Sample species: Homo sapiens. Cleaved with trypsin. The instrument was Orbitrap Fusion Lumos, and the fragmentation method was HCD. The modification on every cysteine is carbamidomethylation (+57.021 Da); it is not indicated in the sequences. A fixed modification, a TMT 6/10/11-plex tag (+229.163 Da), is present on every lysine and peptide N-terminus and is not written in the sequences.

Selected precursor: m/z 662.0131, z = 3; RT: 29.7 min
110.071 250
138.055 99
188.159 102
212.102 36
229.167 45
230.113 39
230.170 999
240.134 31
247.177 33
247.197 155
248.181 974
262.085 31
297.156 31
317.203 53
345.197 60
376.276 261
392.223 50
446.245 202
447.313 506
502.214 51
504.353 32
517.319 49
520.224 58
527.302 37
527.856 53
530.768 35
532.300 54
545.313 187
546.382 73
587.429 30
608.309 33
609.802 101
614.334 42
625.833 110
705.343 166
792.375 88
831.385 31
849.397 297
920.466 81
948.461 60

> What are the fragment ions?
internal TGA-H2O (212.102), internal TGA (230.113), intact tag (230.170), a1+ (317.203), b1+ (345.197), y1+ (376.276), b2+ (446.245), y2+ (447.313), a3+ (517.319), b3-H2O+ (527.302), b3+ (545.313), y3+ (546.382), b4+ (705.343), b5+ (792.375), b6-H2O+ (831.385), b6+ (849.397), a7+ (920.466), b7+ (948.461)

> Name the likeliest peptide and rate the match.
DTVCSGVTGAM(ox)NVAK (99%)

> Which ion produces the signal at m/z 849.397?
The identity of the m/z 849.397 peak is b6+: the first 6 residues (DTVCSG), charge 1+.

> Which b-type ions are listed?
b1, b2, b3, b4, b5, b6 and b7.

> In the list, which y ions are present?
y1, y2 and y3.